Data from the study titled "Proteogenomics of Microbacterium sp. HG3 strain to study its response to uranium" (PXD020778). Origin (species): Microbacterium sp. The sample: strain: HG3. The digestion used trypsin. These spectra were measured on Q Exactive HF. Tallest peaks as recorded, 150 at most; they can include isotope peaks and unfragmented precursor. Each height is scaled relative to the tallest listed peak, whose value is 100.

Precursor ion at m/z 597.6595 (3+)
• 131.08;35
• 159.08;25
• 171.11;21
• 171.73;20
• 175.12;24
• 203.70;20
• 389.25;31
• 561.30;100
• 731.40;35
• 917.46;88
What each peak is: 175.12 = y1; 389.25 = y3; 561.30 = y5; 731.40 = y7; 917.46 = y9; 159.08 = b2; 131.08 = a2; 171.11 = int(GI)
Plausible peptides:
- SATAFGILLGEGIGDTIR (probable)
Chemical formula: C79H131N21O26 | Monoisotopic mass: 1789.9574 Da | Mass error: -0.4 ppm | Explained intensity: 90% | Bonds covered: 6 of 17 | Source protein: Flavodoxin-dependent (E)-4-hydroxy-3-methylbut-2-enyl-diphosphate synthase (ispG, A0ACD4B218) | Residues: 230-247